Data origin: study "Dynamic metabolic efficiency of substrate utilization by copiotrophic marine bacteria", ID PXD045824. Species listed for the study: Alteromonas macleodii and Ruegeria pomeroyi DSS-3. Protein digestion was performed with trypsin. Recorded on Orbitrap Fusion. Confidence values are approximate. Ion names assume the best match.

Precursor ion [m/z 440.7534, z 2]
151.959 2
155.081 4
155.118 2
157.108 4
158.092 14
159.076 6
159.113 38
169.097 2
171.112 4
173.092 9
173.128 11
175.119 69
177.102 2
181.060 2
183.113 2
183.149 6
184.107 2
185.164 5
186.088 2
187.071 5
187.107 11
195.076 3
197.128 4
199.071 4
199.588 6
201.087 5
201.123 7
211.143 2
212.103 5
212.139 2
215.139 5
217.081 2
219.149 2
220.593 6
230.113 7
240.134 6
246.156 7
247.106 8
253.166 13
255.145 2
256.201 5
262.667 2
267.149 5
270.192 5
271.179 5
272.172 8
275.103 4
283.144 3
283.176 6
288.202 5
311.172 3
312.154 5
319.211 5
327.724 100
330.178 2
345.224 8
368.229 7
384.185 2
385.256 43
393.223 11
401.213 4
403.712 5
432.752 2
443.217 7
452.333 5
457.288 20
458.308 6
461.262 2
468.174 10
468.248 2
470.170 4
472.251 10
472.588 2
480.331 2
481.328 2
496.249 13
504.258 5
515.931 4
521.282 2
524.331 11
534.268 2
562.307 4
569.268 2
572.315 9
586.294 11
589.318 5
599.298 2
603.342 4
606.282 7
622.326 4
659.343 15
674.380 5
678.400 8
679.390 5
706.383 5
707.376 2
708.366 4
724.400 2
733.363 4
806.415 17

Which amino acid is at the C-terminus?
R = arginine.

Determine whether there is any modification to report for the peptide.
Yes, the following: cyclisation to pyroglutamate on the N-terminus.

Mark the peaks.
175.119 is y1 +R | 288.202 is y2 +L | 385.256 is y3 +P | 271.179 is y4(2+) +R | 327.724 is y5(2+) +I | 496.249 is b4 | 706.383 is b6 +PL | 157.108 is y1-H2O | 158.092 is y1-NH3 | 270.192 is y2-H2O | 368.229 is y3-NH3 | 524.331 is y4-NH3 | 262.667 is y4-NH3(2+) | 319.211 is y5-NH3(2+) | 199.071 is a2 | 312.154 is a3 | 480.331 is internal IRPL

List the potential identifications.
[Gln->pyro-Glu]-QDIRPLR (0.99)
Another precursor seems to contribute: SVAGTVFSDGKPR (3+), giving 187.107 is b2 | 272.172 is y2 | 457.288 is y4 | 572.315 is y5 | 659.343 is y6 | 806.415 is y7